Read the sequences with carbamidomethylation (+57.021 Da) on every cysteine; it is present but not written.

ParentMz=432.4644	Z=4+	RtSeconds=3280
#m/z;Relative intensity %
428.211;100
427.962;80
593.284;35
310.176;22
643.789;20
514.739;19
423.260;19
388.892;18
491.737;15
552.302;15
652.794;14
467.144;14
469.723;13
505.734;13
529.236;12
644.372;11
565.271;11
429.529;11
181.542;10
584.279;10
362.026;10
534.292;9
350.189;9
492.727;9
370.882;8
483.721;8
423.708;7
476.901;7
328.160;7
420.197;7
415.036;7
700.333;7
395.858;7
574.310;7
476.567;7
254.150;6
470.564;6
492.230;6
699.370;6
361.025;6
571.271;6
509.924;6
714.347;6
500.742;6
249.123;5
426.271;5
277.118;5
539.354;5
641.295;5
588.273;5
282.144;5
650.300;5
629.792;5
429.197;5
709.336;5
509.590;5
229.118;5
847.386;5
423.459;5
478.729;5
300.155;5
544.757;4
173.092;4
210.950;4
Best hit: no confident match
Observed mass: 1725.828 Da

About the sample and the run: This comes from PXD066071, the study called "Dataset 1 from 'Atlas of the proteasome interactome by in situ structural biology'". The sample was taken from Homo sapiens. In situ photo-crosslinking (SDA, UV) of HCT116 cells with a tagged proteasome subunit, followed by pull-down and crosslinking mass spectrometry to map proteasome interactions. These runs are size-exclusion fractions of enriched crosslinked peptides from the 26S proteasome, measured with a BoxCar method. Recorded for this sample: treatment: in situ SDA crosslinking with UV; fraction: SEC fraction 8. Peptides were generated by digestion with trypsin. Mass spectrometer: Orbitrap Eclipse.